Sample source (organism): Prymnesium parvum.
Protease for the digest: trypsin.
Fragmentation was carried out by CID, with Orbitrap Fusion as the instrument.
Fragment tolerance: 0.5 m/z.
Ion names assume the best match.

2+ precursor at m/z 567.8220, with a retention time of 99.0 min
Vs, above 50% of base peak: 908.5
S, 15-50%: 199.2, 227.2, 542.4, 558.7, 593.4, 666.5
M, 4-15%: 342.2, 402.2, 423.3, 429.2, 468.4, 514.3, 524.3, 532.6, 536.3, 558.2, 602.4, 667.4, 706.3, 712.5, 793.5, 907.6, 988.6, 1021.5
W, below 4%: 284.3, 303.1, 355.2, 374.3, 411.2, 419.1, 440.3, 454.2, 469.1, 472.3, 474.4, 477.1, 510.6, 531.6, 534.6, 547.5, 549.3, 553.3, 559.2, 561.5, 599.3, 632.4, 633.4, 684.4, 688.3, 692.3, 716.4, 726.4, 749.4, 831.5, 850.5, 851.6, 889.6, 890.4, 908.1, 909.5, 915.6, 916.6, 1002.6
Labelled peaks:
423.3,y3
536.3,y4
593.4,y5
793.5,y7
908.5,y8
1021.5,y9
227.2,b2
342.2,b3
429.2,b4
542.4,b5
599.3,b6
712.5,b7
988.6,b9
890.4,y8-H2O
411.2,b4-H2O
524.3,b5-H2O
199.2,a2
514.3,a5
831.5,a8
558.7,parent-H2O++
909.5,y8 isotope
Best match: LLDSLGLFEK
ID confidence: confident, 99%
Modifications: none
Calculated mass: 1133.6332 Da
Precursor error: -3.3 ppm
Share of listed intensity explained: 66%
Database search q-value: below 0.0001
Species: Prymnesium parvum